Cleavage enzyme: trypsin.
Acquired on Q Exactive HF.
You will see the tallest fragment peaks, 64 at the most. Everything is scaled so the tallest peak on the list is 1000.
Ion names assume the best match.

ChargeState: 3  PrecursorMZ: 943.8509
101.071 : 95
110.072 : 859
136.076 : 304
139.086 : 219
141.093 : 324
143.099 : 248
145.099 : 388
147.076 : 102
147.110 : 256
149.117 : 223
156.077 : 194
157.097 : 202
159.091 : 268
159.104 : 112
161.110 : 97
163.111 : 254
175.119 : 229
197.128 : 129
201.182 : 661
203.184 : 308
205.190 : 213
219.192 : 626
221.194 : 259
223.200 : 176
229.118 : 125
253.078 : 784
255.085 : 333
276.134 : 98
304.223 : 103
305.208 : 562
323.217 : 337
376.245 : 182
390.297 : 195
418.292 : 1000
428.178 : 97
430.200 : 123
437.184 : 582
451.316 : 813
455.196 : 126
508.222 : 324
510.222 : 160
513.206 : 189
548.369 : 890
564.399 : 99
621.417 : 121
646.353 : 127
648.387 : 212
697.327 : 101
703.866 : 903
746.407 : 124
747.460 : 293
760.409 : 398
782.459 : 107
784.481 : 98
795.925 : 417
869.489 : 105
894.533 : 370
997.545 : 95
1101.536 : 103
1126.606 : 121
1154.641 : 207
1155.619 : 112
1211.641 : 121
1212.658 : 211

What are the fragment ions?
y1 451.316 | y2 548.369 | y4 782.459 | y5 869.489 | y6 997.545 | y7 1126.606 | b1 418.292 | b3 648.387 | b4 747.460 | b5 894.533 | b7 1154.641 | b8^2+ 646.353 | b9^2+ 703.866 | b10^2+ 760.409 | b11^2+ 795.925 | a1 390.297 | int(EV) 229.118 | int(PYHD) 513.206 | int(PYHDLA) 697.327 | imm(Q) 101.071 | imm(H) 110.072 | imm(Y) 136.076

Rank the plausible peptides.
(itraq8)-ITEVFPYHDLALEQSSFPK(itraq8) (very strong, 99%)

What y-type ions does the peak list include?
y1, y2, y4, y5, y6 and y7.